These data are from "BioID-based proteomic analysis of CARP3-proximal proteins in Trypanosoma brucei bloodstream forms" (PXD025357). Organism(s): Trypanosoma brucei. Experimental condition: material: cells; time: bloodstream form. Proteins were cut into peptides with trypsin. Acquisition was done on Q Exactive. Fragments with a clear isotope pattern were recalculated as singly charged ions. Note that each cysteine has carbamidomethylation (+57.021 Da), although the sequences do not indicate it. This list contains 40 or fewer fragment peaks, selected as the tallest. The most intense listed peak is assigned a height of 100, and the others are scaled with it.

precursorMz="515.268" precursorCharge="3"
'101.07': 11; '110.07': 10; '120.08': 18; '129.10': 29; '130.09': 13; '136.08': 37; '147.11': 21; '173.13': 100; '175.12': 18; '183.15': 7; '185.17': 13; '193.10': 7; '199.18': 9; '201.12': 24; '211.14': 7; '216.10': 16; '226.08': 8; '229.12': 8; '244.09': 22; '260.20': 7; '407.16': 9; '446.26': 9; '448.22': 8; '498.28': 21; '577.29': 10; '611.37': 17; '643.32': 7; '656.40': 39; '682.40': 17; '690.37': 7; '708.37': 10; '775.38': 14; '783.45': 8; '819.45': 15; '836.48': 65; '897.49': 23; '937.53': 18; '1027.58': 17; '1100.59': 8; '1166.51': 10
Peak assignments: 147.11 y1 | 260.20 y2 | 682.40 y5 | 836.48 y7 | 937.53 y8 | 1100.59 y9 | 201.12 b2 | 129.10 y1-H2O | 130.09 y1-NH3 | 819.45 y7-NH3 | 173.13 a2 | 216.10 internal NE-CO | 226.08 internal NE-H2O | 244.09 internal NE | 407.16 internal NEY | 577.29 internal PGHWV | 690.37 internal PGHWVL | 110.07 imm(H) | 136.08 imm(Y)
Candidates:
* TVNEYTPGHWVLK (very high)
Theoretical neutral mass: 1542.7831 Da
Cleavages seen: 7 of 12
Protein match: S-adenosylmethionine decarboxylase proenzyme (P50244)
Precursor neutral mass: 1542.782 Da
Order not fixed by the main ion series: T1-V2, N3-E4, P7-G8, H9-V11